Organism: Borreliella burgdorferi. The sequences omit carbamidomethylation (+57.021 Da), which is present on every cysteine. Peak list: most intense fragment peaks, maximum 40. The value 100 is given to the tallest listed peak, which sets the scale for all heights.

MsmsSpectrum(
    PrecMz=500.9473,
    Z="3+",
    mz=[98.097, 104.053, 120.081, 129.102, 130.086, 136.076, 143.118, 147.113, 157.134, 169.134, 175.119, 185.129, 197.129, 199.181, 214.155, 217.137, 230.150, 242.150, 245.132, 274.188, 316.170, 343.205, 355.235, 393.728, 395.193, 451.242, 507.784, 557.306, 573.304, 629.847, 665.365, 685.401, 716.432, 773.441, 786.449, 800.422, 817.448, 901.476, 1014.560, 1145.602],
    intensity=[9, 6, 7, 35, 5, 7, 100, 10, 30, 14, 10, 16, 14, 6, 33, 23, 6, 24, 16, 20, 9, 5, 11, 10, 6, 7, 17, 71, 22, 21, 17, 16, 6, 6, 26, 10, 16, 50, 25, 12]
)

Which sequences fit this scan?
#1 [Acetyl]-IALM[Oxidation]IDTKGPEVR [probable, 90%]

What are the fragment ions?
- y5, 557.306
- y8, 901.476
- y7, 786.449
- y9, 1014.560
- y2, 274.188
- y9++, 507.784
- y6, 685.401
- y7++, 393.728
- y1, 175.119
- y8++, 451.242
- immonium M, 104.053
- y6++, 343.205

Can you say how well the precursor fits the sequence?
Referenced to the computed m/z of 500.9412, the error is +12.2 ppm.

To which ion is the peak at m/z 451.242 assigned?
The ion observed at m/z 451.242 is y8++. It represents the last 8 residues (DTKGPEVR), charge 2+.

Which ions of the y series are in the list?
y1, y2, y5, y6, y7, y8 and y9.